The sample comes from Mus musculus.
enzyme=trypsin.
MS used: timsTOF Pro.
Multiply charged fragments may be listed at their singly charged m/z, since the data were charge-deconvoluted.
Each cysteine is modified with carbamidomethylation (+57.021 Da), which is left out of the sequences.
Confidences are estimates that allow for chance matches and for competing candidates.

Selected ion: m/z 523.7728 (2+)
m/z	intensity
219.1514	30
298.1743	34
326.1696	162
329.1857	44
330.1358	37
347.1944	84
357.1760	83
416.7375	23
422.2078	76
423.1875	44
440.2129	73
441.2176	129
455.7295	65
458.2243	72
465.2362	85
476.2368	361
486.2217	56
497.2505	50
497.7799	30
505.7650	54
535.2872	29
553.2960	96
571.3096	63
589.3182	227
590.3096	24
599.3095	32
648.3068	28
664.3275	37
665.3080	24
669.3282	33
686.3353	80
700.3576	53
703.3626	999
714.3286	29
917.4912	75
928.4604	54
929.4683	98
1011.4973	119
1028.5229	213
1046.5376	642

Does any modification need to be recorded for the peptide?
Yes. Modification list: hydroxyisobutyrylation on K2.

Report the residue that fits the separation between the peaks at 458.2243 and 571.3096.
Gap of 113.0853 observed, consistent with residue mass 113.0841 for leucine or isoleucine (L/I).

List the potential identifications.
1) EK[+86.0368]NLEEAK 0.90

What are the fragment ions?
703.3626 -> y6+ | 1046.5376 -> prec+ | 476.2368 -> y4+ | 589.3182 -> y5+ | 326.1696 -> b2-H2O+ | 553.2960 -> b4-H2O+ | 347.1944 -> y3+ | 357.1760 -> internal-NLE | 686.3353 -> y6-NH3+ | 917.4912 -> y7+ | 440.2129 -> b3-H2O+ | 458.2243 -> b3+ | 571.3096 -> b4+ | 486.2217 -> internal-NLEE | 700.3576 -> b5+ | 329.1857 -> y3-H2O+

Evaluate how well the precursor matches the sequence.
Computed m/z 523.7719, giving +1.8 ppm error.

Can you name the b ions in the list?
b3, b4 and b5.

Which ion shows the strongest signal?
Identity of m/z 703.3626: y6+ - the last 6 residues (NLEEAK), charge 1+.

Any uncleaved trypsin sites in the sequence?
None were missed.